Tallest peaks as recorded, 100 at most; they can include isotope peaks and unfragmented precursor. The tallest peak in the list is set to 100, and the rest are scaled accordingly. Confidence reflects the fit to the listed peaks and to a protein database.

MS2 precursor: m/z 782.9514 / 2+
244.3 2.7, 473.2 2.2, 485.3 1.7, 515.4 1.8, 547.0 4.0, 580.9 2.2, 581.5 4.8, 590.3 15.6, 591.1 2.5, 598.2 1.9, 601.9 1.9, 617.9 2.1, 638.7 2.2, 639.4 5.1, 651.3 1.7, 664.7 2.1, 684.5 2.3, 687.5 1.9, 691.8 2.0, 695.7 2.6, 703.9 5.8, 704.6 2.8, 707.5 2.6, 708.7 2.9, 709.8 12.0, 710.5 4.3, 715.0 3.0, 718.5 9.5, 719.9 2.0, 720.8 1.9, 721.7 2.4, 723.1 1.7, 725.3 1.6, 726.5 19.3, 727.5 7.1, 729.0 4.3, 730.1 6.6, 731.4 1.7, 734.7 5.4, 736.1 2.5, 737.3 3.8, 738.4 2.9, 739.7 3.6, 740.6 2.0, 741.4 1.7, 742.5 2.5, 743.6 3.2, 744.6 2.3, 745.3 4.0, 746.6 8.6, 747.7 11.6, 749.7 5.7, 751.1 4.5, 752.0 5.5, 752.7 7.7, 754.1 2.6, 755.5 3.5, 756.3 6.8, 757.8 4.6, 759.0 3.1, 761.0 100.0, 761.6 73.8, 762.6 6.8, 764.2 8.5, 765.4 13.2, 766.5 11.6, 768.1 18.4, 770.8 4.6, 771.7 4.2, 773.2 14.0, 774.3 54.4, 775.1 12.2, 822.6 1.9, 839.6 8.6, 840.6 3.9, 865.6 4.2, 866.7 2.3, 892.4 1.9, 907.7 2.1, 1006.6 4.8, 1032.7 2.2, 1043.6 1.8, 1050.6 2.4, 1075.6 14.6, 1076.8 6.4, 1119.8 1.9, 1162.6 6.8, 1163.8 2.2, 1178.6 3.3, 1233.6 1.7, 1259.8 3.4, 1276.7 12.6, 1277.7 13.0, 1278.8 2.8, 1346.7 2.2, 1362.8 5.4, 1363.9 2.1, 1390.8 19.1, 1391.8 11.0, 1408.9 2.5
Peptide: [Carbamidomethyl]-TINSPLRPNQVIR
Estimated confidence: 85%
Monoisotopic mass: 1563.8845 Da
Mass error: +2.4 ppm
Backbone bonds with an ion: 6 of 12
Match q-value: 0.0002
Measured neutral mass: 1563.888 Da
Stretches of unproven order: T1-S4, P5-R7, P8-N9
Peak labels:
- y4, 515.4
- y6, 726.5
- b4, 473.2
- b7, 839.6
- b9, 1050.6
- b10, 1178.6
- b11, 1277.7
- b12, 1390.8
- y7-NH3, 865.6
- y9-NH3, 1075.6
- y10-NH3, 1162.6
- y11-NH3, 1276.7
- b9-H2O, 1032.7
- b11-H2O, 1259.8
- y10(2+) or b10(2+), 590.3
- parent-H2O(2+), 774.3
- y6 M+1, 727.5
- b7 M+1, 840.6
- y7-NH3 M+1, 866.7
- y10-NH3 M+1, 1163.8
- b11 M+1, 1278.8
- b12 M+1, 1391.8

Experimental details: Derived from Mus musculus. The study maps proteins that bind the cardiac ryanodine receptor RyR2 in mouse ventricles and asks how phosphorylation at serine 2814 changes these interactions. Wild-type ventricular lysates were pulled down with anti-RyR2 antibody, IgG isotype control or beads only. Parallel anti-RyR2 pull-downs were done from wild-type, S2814A (non-phosphorylatable) and S2814D (phosphomimetic) knock-in mice. Experimental condition: material: heart ventricle lysate; treatment: no antibody (beads only). Digestion was done with trypsin. These are CID spectra acquired on LTQ Orbitrap Discovery. Low-resolution MS/MS; allow 0.5 m/z on fragment masses.